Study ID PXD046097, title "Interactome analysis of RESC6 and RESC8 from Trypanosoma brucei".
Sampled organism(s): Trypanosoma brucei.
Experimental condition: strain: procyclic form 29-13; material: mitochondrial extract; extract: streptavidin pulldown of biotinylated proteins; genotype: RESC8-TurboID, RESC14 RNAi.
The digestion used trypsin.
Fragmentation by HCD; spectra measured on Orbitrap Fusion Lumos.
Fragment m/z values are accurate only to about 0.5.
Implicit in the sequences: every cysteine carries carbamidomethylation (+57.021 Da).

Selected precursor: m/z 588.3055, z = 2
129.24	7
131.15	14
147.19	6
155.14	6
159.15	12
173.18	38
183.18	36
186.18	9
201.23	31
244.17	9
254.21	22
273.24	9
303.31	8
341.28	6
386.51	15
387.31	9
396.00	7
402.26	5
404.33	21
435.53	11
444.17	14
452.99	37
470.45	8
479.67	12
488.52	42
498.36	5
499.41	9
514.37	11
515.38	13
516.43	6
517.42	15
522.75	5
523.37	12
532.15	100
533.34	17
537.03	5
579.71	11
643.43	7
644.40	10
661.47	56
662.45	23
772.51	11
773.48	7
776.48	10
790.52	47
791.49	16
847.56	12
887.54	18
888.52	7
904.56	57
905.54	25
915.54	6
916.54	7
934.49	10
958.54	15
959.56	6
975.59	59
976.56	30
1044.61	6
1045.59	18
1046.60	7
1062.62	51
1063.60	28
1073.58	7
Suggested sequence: LSANEEQTRK [0.99]
Chemical formula: C47H82N16O19
Error: +1.9 ppm
Explained intensity: 78%
Bonds covered: 9 of 9
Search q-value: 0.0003
Stretches of unproven order: none
Marked peaks: y1-H2O 129.24 | y1 147.19 | a2 173.18 | b2-H2O 183.18 | b2 201.23 | a3 244.17 | b3-H2O 254.21 | y2 303.31 | y6(2+) 396.00 | y3 404.33 | y7(2+) 452.99 | y8(2+) 488.52 | b5-NH3 498.36 | y4-H2O 514.37 | b5 515.38 | y9(2+) 532.15 | precursor-H2O(2+) 579.71 | y5-H2O 643.43 | b6 644.40 | y5 661.47 | y5 isotope 662.45 | b7 or y6-H2O 772.51 | y6 790.52 | y6 isotope 791.49 | y7-NH3 887.54 | y7-NH3 isotope 888.52 | y7 904.56 | y7 isotope 905.54 | y8-NH3 958.54 | y8-NH3 isotope 959.56 | y8 975.59 | y8 isotope 976.56 | y9-H2O 1044.61 | y9-NH3 1045.59 | y9-NH3 isotope 1046.60 | y9 1062.62 | y9 isotope 1063.60